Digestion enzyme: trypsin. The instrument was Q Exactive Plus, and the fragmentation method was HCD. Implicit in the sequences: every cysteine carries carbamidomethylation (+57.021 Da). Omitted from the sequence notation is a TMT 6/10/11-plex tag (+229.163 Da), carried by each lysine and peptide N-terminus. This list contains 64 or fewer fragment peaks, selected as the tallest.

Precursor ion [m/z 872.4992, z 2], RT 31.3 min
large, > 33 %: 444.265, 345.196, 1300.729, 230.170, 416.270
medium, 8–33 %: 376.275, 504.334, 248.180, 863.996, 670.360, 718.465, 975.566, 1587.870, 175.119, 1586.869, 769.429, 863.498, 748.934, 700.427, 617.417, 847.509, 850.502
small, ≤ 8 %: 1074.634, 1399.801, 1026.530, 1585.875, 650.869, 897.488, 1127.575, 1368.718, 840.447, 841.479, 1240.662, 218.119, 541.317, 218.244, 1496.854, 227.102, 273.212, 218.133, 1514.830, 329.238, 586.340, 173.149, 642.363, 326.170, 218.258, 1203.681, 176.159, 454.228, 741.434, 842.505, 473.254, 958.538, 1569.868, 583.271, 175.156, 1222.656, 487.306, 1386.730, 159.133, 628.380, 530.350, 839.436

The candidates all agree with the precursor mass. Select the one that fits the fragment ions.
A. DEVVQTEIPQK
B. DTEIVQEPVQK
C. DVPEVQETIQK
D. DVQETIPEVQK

C fits best.

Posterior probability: 99%
Assignments:
| m/z | ion |
|---|---|
| 227.102 | internal-PE |
| 230.170 | cleaved tag |
| 326.170 | internal-VPE |
| 345.196 | b(1) |
| 376.275 | y(1) |
| 416.270 | a(2) |
| 444.265 | b(2) |
| 454.228 | internal-PEVQ |
| 487.306 | y(2)-NH3 |
| 504.334 | y(2) |
| 541.317 | b(3) |
| 583.271 | internal-PEVQE |
| 617.417 | y(3) |
| 642.363 | a(4) |
| 650.869 | y(9)++ |
| 670.360 | b(4) |
| 718.465 | y(4) |
| 741.434 | a(5) |
| 769.429 | b(5) |
| 847.509 | y(5) |
| 863.498 | parent-H2O++ |
| 863.996 | parent-H2O++ isotope |
| 897.488 | b(6) |
| 958.538 | y(6)-NH3 |
| 975.566 | y(6) |
| 1026.530 | b(7) |
| 1074.634 | y(7) |
| 1127.575 | b(8) |
| 1203.681 | y(8) |
| 1222.656 | b(9)-H2O |
| 1240.662 | b(9) |
| 1300.729 | y(9) |
| 1368.718 | b(10) |
| 1399.801 | y(10) |